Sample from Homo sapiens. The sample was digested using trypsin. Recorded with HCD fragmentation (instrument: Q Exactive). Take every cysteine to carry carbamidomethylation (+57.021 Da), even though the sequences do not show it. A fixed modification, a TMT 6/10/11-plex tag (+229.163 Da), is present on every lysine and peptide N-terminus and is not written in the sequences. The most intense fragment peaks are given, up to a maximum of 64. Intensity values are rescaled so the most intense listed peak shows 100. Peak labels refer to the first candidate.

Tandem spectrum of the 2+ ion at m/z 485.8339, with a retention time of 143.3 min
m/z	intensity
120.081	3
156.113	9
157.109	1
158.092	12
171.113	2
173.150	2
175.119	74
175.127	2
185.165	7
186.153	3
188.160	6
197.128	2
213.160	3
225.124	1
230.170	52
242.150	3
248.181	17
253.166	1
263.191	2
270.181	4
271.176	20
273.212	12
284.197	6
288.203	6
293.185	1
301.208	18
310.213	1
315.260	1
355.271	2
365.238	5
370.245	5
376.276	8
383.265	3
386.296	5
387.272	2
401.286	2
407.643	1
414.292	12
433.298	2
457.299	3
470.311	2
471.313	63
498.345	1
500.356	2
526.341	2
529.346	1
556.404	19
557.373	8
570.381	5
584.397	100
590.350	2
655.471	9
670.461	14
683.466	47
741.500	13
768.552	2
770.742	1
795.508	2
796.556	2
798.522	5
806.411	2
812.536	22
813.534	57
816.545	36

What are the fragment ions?
175.12 → y1 +R
288.20 → y2 +I
387.27 → y3 +V
500.36 → y4 +L
557.37 → y5 +G
670.46 → y6 +L
301.21 → b1 +A
414.29 → b2 +L
471.31 → b3 +G
584.40 → b4 +L
683.47 → b5 +V
796.56 → b6 +I
157.11 → y1-H2O
158.09 → y1-NH3
271.18 → y2-NH3
370.25 → y3-NH3
273.21 → a1
386.30 → a2
556.40 → a4
655.47 → a5
768.55 → a6
171.11 → internal-LG
185.17 → internal-LV-CO
213.16 → internal-LV
270.18 → internal-GLV
284.20 → internal-LGL
383.27 → internal-LGLV
230.17 → cleaved tag

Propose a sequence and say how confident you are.
1) ALGLVIR (confidence 99%)

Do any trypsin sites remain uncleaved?
No site was missed.

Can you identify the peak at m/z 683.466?
The m/z 683.466 peak is b5, meaning the first 5 residues (ALGLV), charge 1+.